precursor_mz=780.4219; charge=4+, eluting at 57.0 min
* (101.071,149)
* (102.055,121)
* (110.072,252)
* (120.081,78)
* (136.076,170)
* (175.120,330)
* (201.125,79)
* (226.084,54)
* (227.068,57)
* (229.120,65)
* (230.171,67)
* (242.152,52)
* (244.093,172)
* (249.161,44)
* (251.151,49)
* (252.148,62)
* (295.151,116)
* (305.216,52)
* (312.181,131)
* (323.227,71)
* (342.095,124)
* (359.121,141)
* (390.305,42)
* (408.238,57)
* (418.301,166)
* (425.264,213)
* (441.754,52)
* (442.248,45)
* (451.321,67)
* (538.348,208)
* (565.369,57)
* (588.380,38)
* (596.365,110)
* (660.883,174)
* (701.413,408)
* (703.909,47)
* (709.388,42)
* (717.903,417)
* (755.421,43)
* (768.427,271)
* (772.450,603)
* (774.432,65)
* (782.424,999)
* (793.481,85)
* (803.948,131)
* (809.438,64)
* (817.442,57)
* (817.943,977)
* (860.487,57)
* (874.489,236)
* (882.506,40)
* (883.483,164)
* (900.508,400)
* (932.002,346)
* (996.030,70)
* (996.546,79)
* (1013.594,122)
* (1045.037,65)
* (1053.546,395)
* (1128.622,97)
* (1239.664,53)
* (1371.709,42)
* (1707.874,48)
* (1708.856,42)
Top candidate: [+304.2071]-IFLDRLEENEAIDQDLQAYILHR (near certain, 99%)
PTMs: a TMTpro tag on the N-terminus
Share of listed intensity explained: 85%
Bond coverage: 19 of 22
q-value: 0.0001
From protein: Protein TANC2 (Tanc2, A2A690)
Protein positions: 595-617
Measured neutral mass: 3117.658 Da
Order taken from the database: L3-D4, R5-E7
Assignments:
ion	m/z
b10++	782.424
b11++	817.943
y6	772.450
b9++	717.903
y5	701.413
y7	900.508
b15++	1053.546
b13++	932.002
y1	175.120
imm(H)	110.072
b12++	874.489
y3	425.264
y4	538.348
b8++	660.883
int(EN)	244.093
imm(Y)	136.076
b1	418.301
y7-NH3	883.483
imm(Q)	101.071
int(DQD)	359.121
y2	312.181
y8	1013.594
imm(E)	102.055
y2-NH3	295.151
b7++	596.365
y9	1128.622
b4	793.481
int(LD-CO)	201.125
imm(F)	120.081
b14++	996.030
int(LD)	229.120
b15-NH3++	1045.037
b2	565.369
y3-NH3	408.238
int(EN-H2O)	226.084
y10-NH3	1239.664
int(LQ)	242.152
intact tag	305.216
int(LH)	251.151
y7-NH3++	442.248
y6-NH3	755.421
y11	1371.709
a1	390.305
b9-NH3++	709.388

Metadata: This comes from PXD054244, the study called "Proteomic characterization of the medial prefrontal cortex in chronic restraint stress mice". The sample originates from Mus musculus. Protein digestion was performed with trypsin. What were the spectra measured on? Orbitrap Fusion Lumos.